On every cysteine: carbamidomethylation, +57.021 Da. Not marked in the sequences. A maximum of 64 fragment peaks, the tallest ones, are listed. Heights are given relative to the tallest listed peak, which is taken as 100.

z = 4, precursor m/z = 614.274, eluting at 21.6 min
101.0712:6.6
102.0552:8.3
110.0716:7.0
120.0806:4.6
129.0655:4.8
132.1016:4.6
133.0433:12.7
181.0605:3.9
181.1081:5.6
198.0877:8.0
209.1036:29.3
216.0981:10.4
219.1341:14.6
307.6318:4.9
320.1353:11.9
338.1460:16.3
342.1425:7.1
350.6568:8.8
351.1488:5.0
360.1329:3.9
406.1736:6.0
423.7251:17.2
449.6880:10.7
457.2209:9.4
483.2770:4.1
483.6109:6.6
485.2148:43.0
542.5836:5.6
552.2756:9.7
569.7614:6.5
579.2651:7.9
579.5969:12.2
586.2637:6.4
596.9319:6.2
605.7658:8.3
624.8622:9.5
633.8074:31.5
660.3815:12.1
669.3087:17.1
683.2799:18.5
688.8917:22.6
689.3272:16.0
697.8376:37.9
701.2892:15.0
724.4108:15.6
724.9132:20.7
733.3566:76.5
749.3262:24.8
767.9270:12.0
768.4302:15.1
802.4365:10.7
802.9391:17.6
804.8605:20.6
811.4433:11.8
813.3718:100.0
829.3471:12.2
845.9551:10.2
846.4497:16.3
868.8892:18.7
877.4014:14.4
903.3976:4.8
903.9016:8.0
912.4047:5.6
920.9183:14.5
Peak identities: 101.0712 is immonium Q, 102.0552 is immonium E, 110.0716 is immonium H, 120.0806 is immonium F, 133.0433 is immonium C(cam), 181.1081 is a(2), 198.0877 is internal SQ-H2O, 209.1036 is b(2), 216.0981 is internal SQ, 307.6318 is b(5)++, 320.1353 is b(3)-H2O, 338.1460 is b(3), 342.1425 is b(6)-H2O++, 351.1488 is b(6)++, 360.1329 is internal QCA, 406.1736 is b(7)-H2O++, 423.7251 is y(6)++, 457.2209 is a(4), 485.2148 is b(4), 542.5836 is y(13)+++, 552.2756 is y(9)++, 633.8074 is y(10)++, 683.2799 is b(6)-H2O, 689.3272 is y(11)-NH3++, 697.8376 is y(11)++, 701.2892 is b(6), 733.3566 is y(12)++, 749.3262 is y(18)+++, 804.8605 is y(13)-NH3++, 813.3718 is y(13)++, 829.3471 is b(7), 846.4497 is y(6), 868.8892 is y(14)-NH3++, 877.4014 is y(14)++, 912.4047 is y(15)-NH3++, 920.9183 is y(15)++
Peptide: HAEFESQCAQYAADRREEEK - 0.99
Mods: only the fixed ones
Elemental formula: C101H152N32O38S
Calculated monoisotopic mass: 2453.0666 Da
Explained intensity: 69%
Observed mass: 2453.067 Da
Residues whose order the peaks leave open: H1-A2, A12-D14, R15-K20

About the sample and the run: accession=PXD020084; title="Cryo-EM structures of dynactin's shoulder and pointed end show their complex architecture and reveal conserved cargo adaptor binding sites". The biological material was derived from Homo sapiens. Purified dynactin crosslinked with BS3, acetone precipitated, reduced, alkylated, Lys-C/trypsin digested; crosslinks enriched by SCX or peptide SEC fractionation; nanoLC on 50 cm EASY-Spray column, Orbitrap Fusion Lumos data-dependent acquisition. Experimental condition: run type: fraction series; material: purified dynactin complex from brain; treatment: BS3 crosslinking; dose: 1.5 mM BS3; time: 2 hours crosslinking at 4 °C; extract: strong cation exchange crosslink enrichment; fraction: SCX fractions 24-27. The digesting enzyme was trypsin. The spectra were recorded on Orbitrap Fusion Lumos.